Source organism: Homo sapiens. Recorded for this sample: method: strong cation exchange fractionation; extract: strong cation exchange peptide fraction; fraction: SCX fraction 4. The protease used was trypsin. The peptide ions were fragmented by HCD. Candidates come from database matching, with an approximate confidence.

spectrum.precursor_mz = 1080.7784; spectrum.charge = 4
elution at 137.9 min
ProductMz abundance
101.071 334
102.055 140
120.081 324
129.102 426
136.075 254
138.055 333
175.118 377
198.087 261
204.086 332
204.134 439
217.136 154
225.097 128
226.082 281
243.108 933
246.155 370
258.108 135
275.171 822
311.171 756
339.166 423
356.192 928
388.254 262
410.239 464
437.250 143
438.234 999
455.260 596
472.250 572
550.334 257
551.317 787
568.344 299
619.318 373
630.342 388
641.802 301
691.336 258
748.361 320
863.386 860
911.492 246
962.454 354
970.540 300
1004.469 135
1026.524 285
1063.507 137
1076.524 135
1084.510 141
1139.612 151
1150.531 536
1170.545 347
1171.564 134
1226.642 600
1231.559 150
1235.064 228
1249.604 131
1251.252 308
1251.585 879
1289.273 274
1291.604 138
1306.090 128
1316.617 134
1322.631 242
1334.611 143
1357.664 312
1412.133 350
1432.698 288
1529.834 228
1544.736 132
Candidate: QNIVLPSDEKGELDLSLENLDLSKDC[Carbamidomethyl]GSVSTVDEFPEAR at M+1 - medium, 75%; else QNIVLPSDEKGELDLSLEN[Deamidated]LDLSKDC[Carbamidomethyl]GSVSTVDEFPEAR - very low, 15%
Protein: OTU domain-containing protein 4 (OTUD4, Q01804)
Position in protein: 878-916
Organism: Homo sapiens
Measured neutral mass: 4319.084 Da (M+1 peak)
Explained peaks (top candidate):
a1 101.071
Imm-E 102.055
Imm-F 120.081
y1 175.118
b2-H2O 225.097
b2-NH3 226.082
b2 243.108
y2 246.155
b3-NH3 339.166
b3 356.192
b4-H2O 437.250
b4-NH3 438.234
b4 455.260
y4 472.250
b5-H2O 550.334
b5-NH3 551.317
b5 568.344
y5 619.318
y6 748.361
y7 863.386
y8 962.454
y9 1063.507
y10 1150.531
y11 1249.604
y34³⁺ 1251.252
y34³⁺ M+1 1251.585
y24²⁺ 1334.611